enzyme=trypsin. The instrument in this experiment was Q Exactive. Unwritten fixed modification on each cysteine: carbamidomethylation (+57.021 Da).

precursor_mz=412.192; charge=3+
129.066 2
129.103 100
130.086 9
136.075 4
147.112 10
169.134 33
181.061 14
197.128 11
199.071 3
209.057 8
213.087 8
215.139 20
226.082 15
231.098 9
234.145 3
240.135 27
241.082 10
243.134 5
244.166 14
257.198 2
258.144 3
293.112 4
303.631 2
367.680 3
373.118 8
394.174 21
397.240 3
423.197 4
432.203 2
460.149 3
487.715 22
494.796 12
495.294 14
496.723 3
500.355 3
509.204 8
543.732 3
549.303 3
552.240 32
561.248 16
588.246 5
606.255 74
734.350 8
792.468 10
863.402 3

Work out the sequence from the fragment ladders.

The precursor ion at m/z 412.192 carries charge 3+, so its neutral mass is 1233.554 Da.

The y ladder begins at 19.018 (water plus a proton) and is read from the C-terminus:
y1 147.112: +128.094 = K
y2 234.145: +87.033 = S
y3 394.174: +160.029 = C(+57.02)
y4 509.204: +115.030 = D
y5 606.255: +97.051 = P
y6 734.350: +128.095 = K
y7 863.402: +129.052 = E
MH+ exceeds the last y ion by 371.16, corresponding to residues not identified by this step

Putting the steps together: [gap 371.16]EKPDCSK. This is not a full sequence.

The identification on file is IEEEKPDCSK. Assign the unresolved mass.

- IEE: calculated 371.169, observed 371.16
Peptide mass: 1233.555 Da (calculated).

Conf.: confident
Fragment assignments: y1+ = 147.112, y2+ = 234.145, y3+ = 394.174, y4+ = 509.204, y5+ = 606.255, y5++ = 303.631, y6+ = 734.350, y6++ = 367.680, y7+ = 863.402, y7++ = 432.203, y8++ = 496.723, y9++ = 561.248, b2+ = 243.134, y1-H2O+ = 129.103, y1-NH3+ = 130.086, y5-H2O+ = 588.246, y7-H2O++ = 423.197, y8-H2O++ = 487.715, y9-H2O++ = 552.240, a2+ = 215.139, internal PD = 213.087, internal EK-H2O = 240.135, internal EK = 258.144, internal PDC = 373.118, internal PDCS = 460.149